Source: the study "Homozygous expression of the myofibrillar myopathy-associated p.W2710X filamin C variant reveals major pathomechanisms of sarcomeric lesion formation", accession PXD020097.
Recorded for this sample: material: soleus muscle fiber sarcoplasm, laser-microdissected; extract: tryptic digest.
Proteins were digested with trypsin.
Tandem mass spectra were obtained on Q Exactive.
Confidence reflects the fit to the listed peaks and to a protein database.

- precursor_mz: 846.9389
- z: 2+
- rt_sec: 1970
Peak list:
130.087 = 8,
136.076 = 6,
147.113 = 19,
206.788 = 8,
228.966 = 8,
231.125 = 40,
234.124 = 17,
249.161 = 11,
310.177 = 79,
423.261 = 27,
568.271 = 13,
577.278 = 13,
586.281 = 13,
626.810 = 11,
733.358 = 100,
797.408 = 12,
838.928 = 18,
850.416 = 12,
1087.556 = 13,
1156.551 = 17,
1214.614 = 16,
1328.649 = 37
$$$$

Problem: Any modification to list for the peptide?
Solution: No modifications to list.

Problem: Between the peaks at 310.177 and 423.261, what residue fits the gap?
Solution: The two peaks differ by 113.084; this matches leucine or isoleucine (L/I), residue mass 113.084.

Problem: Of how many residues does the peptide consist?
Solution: The peptide is 14 residues long.

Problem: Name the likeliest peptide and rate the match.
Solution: VKHNQENFSSVLYK - near certain

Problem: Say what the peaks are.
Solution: {"733.358": "y12++", "310.177": "y2", "1328.649": "y11", "423.261": "y3", "147.113": "y1", "1214.614": "y10", "586.281": "b10++", "577.278": "b10-H2O++", "797.408": "y13++", "850.416": "b7", "626.810": "b11-H2O++", "130.087": "y1-NH3", "136.076": "imm. Y"}

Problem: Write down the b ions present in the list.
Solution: b7 and b10.